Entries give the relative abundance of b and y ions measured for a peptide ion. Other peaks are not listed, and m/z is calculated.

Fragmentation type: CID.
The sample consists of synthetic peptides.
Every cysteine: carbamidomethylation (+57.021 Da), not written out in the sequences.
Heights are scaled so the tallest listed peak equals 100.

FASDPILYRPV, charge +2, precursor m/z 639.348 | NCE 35
215.139 17 y2
219.113 16 b2
306.145 5 b3
324.197 1 y5++
371.240 31 y3
421.172 39 b4
429.266 21 y7++
486.779 5 y8++
518.225 4 b5
530.295 2 y9++
532.282 13 b9++
534.303 52 y4
565.814 3 y10++
580.809 4 b10++
631.309 17 b6
647.388 29 y5
744.393 27 b7
760.472 9 y6
857.524 100 y7
907.456 23 b8
972.551 10 y8
1059.583 32 y9
1063.557 38 b9
1130.620 1 y10

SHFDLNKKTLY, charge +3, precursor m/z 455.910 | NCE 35
182.081 17 y1
225.098 27 b2
295.165 2 y2
326.705 2 y5++
357.664 1 b6++
372.167 5 b3
383.727 6 y6++
396.213 5 y3
421.711 3 b7++
440.269 61 y7++
485.759 4 b8++
487.194 33 b4
497.782 5 y8++
524.308 7 y4
536.283 5 b9++
571.316 100 y9++
592.825 24 b10++
600.278 5 b5
639.846 3 y10++
652.403 5 y5
714.321 2 b6
766.446 2 y6
842.416 1 b7

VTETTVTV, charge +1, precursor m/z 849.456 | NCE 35
330.166 3 b3
419.250 2 y4
431.214 8 b4
520.298 6 y5
532.261 14 b5
631.330 100 b6
649.340 10 y6
732.377 38 b7

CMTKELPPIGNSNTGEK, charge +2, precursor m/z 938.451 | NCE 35
292.078 2 b2
393.126 5 b3
521.221 2 b4
548.267 1 y5
613.822 2 y12++
635.299 3 y6
650.264 5 b5
742.391 4 y14++
749.342 2 y7
763.348 42 b6
792.915 2 y15++
806.364 10 y8
860.400 3 b7
865.398 2 b16++
919.448 1 y9
1016.501 8 y10
1070.537 7 b9
1113.553 100 y11
1226.638 13 y12
1241.602 1 b11
1355.680 6 y13

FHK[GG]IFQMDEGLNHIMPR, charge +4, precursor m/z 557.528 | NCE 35
175.119 2 y1
256.471 2 y6+++
258.652 2 y4++
272.172 6 y2
285.135 15 b2
313.173 3 y8+++
320.682 3 b4++
327.181 3 y5++
356.187 3 y9+++
384.203 5 y6++
387.855 2 b8+++
394.216 10 b5++
394.529 8 y10+++
403.212 20 y3
438.209 5 y11+++
440.745 11 y7++
449.877 19 b10+++
458.245 29 b6++
469.255 21 y8++
480.896 7 y12+++
487.571 4 b11+++
516.296 14 y4
523.766 17 b7++
525.586 12 b12+++
527.273 7 b3
529.918 27 y13+++
533.777 23 y9++
567.613 2 y14+++
571.272 7 b13+++
581.279 5 b8++
591.290 44 y10++
608.966 3 b14+++
640.357 12 b4
645.800 4 b9++
648.326 34 y15+++
653.355 4 y5
656.810 100 y11++
674.311 5 b10++
694.012 4 y16+++
720.840 22 y12++
730.853 7 b11++
767.398 2 y6
787.425 8 b5
794.374 11 y13++
850.916 2 y14++
856.404 4 b13++
880.482 1 y7
912.946 1 b14++
915.484 4 b6

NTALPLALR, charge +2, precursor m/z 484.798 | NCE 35
175.119 3 y1
216.098 31 b2
285.192 2 y5++
287.135 27 b3
288.203 5 y2
359.240 2 y3
400.219 52 b4
427.777 19 y8++
472.324 2 y4
569.377 100 y5
681.393 2 b7
682.461 36 y6
753.498 39 y7

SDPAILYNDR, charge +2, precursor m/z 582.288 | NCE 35
290.146 1 y2
371.156 6 b4
404.189 8 y3
481.259 100 y8++
484.240 42 b5
567.252 32 y4
597.324 21 b6
680.336 50 y5
760.388 9 b7
793.420 9 y6
864.457 2 y7
874.430 2 b8
961.510 5 y8